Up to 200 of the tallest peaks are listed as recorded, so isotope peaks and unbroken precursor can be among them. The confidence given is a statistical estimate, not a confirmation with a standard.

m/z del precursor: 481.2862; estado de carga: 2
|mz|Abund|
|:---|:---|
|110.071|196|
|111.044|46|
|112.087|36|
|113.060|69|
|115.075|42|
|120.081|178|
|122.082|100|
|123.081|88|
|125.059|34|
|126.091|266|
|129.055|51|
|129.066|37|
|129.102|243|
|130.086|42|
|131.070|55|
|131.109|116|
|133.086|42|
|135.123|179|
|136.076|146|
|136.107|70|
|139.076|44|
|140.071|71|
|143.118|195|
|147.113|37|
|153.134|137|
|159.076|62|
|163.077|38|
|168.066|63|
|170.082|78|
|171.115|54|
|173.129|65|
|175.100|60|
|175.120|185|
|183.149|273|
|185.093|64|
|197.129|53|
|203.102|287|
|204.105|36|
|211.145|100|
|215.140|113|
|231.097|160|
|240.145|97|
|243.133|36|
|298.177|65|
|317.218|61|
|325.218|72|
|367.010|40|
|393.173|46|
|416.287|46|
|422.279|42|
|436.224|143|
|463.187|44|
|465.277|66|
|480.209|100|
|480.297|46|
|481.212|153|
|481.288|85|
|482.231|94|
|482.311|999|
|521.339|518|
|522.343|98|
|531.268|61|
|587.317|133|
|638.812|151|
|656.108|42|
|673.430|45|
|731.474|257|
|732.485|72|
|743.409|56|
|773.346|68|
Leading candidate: TEPIPVTAK(+6.02)
Match probability: 95%
Modified residues: a heavy SILAC label on K9
Molecular formula: C37[13C]6H74N10O14
Calculated monoisotopic mass: 960.5587 Da
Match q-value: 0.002
Protein match: Mitochondrial peptide methionine sulfoxide reductase (Msra, Q9D6Y7)
Protein positions: 39-47
Precursor neutral mass: 960.558 Da
Ion assignments:
y1+ +K(+6.02): 153.134
y3+ +TA: 325.218
y5+ +PV: 521.339
y7+ +PI: 731.474
b2+ +TE: 231.097
y1-H2O+: 135.123
y1-NH3+: 136.107
a2+: 203.102
parent++: 481.288
internal PVT: 298.177
a2+ 13C: 204.105
y5+ 13C: 522.343

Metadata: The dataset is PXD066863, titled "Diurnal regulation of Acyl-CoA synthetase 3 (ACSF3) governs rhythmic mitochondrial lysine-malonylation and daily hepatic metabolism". Species: Mus musculus. The sample: material: liver; genotype: Acsf3 knockdown (sh-Acsf3); time: 21 hour; extract: anti-malonyl-lysine antibody enrichment; spike-in: heavy SILAC liver reference mix. Peptides were produced with trypsin as the protease. Spectra were recorded on Orbitrap Exploris 480 using HCD fragmentation.